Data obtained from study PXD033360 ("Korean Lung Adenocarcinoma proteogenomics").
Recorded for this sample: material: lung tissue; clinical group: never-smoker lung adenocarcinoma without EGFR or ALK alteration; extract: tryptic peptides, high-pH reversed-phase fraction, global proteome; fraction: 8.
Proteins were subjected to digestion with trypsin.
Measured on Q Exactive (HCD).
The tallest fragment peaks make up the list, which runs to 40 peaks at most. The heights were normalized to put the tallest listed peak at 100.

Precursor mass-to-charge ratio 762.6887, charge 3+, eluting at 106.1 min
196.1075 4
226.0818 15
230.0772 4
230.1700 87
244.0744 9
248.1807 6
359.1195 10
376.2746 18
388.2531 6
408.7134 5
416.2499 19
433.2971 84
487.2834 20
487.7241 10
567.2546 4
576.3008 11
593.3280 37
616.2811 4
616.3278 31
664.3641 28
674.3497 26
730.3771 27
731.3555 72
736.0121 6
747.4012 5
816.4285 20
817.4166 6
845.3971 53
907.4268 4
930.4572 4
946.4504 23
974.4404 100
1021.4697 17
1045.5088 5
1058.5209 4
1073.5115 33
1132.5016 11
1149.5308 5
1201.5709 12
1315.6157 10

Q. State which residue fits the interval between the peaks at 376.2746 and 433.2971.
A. The peaks are 57.0225 apart, matching glycine (G) with residue mass 57.0215.

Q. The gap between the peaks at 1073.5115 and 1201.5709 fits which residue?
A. Observed difference: 128.0594. Matching residue: glutamine (Q). Residue mass: 128.0586.

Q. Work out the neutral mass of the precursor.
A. Take the m/z, subtract 1.00728, multiply what remains by 3, and you get 2285.044 Da.

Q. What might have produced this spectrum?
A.
#1 [+229.1629]-WAEDNEVQNC[+57.0215]M[+15.9949]AC[+57.0215]GK[+229.1629] (strong, 90%)

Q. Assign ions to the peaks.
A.
| m/z | ion |
|---|---|
| 230.0772 | int(DN) |
| 230.1700 | whole tag |
| 359.1195 | int(EDN) |
| 376.2746 | y1 |
| 388.2531 | a1 |
| 416.2499 | b1 |
| 433.2971 | y2 |
| 487.2834 | b2 |
| 576.3008 | y3-NH3 |
| 593.3280 | y3 |
| 616.3278 | b3 |
| 664.3641 | y4 |
| 731.3555 | b4 |
| 747.4012 | y5-CH4SO |
| 845.3971 | b5 |
| 907.4268 | y6-CH4SO |
| 946.4504 | a6 |
| 974.4404 | b6 |
| 1021.4697 | y7-CH4SO |
| 1045.5088 | a7 |
| 1073.5115 | b7 |
| 1149.5308 | y8-CH4SO |
| 1201.5709 | b8 |
| 1315.6157 | b9 |

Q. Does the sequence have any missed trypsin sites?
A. None present.

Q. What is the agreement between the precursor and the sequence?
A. The deviation from the calculated m/z of 762.6833 is +7.1 ppm.

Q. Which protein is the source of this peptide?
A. Early endosome antigen 1 (EEA1, Q15075), residues 1349 to 1363.